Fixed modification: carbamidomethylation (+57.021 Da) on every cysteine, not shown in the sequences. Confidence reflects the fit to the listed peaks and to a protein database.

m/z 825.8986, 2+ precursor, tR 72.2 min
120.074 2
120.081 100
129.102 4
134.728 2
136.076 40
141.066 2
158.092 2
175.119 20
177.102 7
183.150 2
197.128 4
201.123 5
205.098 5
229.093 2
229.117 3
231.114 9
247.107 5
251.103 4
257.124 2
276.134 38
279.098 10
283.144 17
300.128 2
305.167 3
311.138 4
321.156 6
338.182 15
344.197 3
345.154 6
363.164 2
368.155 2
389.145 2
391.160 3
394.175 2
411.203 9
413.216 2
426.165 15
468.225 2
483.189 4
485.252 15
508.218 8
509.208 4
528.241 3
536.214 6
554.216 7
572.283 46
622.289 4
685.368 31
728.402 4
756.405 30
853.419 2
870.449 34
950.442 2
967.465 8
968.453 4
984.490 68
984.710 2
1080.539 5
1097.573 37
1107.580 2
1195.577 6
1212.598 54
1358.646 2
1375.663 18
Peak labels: 120.081 immonium F | 136.076 immonium Y | 158.092 y1-NH3 | 175.119 y1 | 177.102 GF-CO internal | 201.123 LS internal | 205.098 GF internal | 229.093 NN internal | 229.117 DL internal | 251.103 YD-CO internal | 276.134 b3 | 279.098 YD internal | 283.144 FY-CO internal | 300.128 NNA internal | 311.138 FY internal | 321.156 y2-NH3 | 338.182 y2 | 413.216 LNNA internal | 426.165 FYD internal | 468.225 y3-NH3 | 483.189 GFYD internal | 485.252 y3 | 536.214 b5-H2O | 572.283 y4 | 685.368 y5 | 756.405 y6 | 853.419 y7-NH3 | 870.449 y7 | 967.465 y8-NH3 | 984.490 y8 | 1080.539 y9-NH3 | 1097.573 y9 | 1195.577 y10-NH3 | 1212.598 y10 | 1358.646 y11-NH3 | 1375.663 y11
Peptide: AGFYDLNNALSFYR - secure
Modifications: none
Molecular formula: C77H107N19O22
Calculated mass: 1649.7838 Da
Backbone bonds with an ion: 11 of 13
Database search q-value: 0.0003
Precursor neutral mass: 1649.783 Da
Residues the ladder does not order: A1-F3

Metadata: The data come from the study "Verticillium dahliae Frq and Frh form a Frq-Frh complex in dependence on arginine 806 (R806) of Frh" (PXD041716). The sample comes from Verticillium dahliae JR2. Proteins were cut into peptides with trypsin. Measured on Q Exactive HF (HCD).